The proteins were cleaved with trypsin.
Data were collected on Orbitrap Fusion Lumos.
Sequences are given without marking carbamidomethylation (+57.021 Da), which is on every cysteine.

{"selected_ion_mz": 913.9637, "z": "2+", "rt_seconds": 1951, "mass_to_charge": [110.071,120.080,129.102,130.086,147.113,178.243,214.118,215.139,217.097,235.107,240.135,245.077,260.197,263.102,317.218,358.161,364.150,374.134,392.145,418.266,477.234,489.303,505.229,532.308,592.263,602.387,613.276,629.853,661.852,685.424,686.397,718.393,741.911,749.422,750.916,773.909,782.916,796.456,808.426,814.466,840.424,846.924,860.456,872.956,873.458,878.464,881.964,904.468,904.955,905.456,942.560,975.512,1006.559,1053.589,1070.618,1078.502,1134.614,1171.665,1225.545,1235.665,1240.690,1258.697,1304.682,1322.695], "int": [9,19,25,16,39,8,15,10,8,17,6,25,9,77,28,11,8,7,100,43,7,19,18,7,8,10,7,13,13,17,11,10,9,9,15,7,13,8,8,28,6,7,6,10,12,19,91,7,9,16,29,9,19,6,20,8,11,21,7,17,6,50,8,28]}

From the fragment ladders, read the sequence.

Precursor (2+) at m/z 913.9637: neutral mass 1825.913 Da.

y series from the C-terminal end, starting value H2O + H+ (19.018):
y1 147.113: +128.095 = K
y2 260.197: +113.084 = L/I
y3 317.218: +57.021 = G
y4 418.266: +101.048 = T
y5 489.303: +71.037 = A
y6 602.387: +113.084 = L/I
y7 749.422: +147.035 = M(+15.99)
y8 878.464: +129.042 = E
y9 1006.559: +128.095 = K
y10 1134.614: +128.055 = Q
y11 1235.665: +101.051 = T
y12 1322.695: +87.030 = S
From the end of the y ladder to the whole peptide (MH+): 504.23 = an unresolved gap

b series, read from the N-terminus, beginning at a proton (1.007):
b2 263.102: +262.095 = a gap that could be D + F, or M + M
b3 392.145: +129.043 = E
b4 505.229: +113.084 = L/I
b5 592.263: +87.034 = S
b? 1078.502: +486.239 = an unresolved gap
b? 1225.545: +147.043 = M(+15.99)

From these steps alone: (262.095 Da)ELSTQKEM[+15.9949]LATGLK. Each L may be isoleucine.

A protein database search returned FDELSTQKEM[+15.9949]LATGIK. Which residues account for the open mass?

262.095: FD, 262.095 by calculation
Whole peptide: calculated 1825.913 Da, measured 1825.913.

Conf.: 99%
Assigned peaks: 120.080 = Imm-F, 129.102 = y1-18, 130.086 = y1-17, 147.113 = y1, 235.107 = a2, 245.077 = DE internal, 260.197 = y2, 263.102 = b2, 317.218 = y3, 358.161 = DEL internal, 364.150 = a3, 374.134 = b3-18, 392.145 = b3, 418.266 = y4, 477.234 = a4, 489.303 = y5, 505.229 = b4, 592.263 = b5, 602.387 = y6, 613.276 = b10^2, 629.853 = y12-64^2, 661.852 = y12^2, 685.424 = y7-64, 686.397 = y13-64^2, 718.393 = y13^2, 749.422 = y7, 750.916 = y14-64^2, 773.909 = y14-18^2, 782.916 = y14^2, 808.426 = y15-64^2, 814.466 = y8-64, 840.424 = y15^2, 860.456 = y8-18, 878.464 = y8, 881.964 = p-64^2, 904.955 = p-18^2, 905.456 = p-17^2, 942.560 = y9-64, 1006.559 = y9, 1070.618 = y10-64, 1078.502 = b9, 1134.614 = y10, 1171.665 = y11-64, 1225.545 = b10, 1235.665 = y11, 1258.697 = y12-64, 1304.682 = y12-18, 1322.695 = y12